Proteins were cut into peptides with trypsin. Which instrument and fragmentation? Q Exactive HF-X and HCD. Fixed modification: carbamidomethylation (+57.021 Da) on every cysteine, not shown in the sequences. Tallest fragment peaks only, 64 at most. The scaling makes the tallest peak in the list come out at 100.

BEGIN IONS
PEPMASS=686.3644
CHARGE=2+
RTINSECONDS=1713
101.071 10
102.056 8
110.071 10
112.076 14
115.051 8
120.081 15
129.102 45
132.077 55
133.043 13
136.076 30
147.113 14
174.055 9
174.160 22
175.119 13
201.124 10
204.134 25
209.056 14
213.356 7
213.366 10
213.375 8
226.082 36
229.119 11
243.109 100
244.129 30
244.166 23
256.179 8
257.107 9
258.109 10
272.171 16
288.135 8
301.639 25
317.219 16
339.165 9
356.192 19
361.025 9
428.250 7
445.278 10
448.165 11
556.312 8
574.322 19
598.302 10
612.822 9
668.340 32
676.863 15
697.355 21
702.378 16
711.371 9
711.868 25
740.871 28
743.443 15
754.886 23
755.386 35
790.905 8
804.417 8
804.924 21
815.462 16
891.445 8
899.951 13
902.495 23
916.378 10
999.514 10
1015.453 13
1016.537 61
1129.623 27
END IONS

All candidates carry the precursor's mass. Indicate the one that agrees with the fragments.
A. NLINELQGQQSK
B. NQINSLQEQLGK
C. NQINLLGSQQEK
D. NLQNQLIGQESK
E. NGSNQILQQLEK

B. Matched b and y ions per candidate: 1 for A, 12 for B, 6 for C, 6 for D and 1 for E.

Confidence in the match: 99%
Assignments:
Q immonium 101.071
E immonium 102.056
y1-H2O 129.102
y1 147.113
y2 204.134
b2-NH3 226.082
b2 243.109
y3 317.219
b3-NH3 339.165
b3 356.192
y4-NH3 428.250
y4 445.278
y5-H2O 556.312
y5 574.322
y6 702.378
y7 815.462
y8 902.495
y9-NH3 999.514
y9 1016.537
y10 1129.623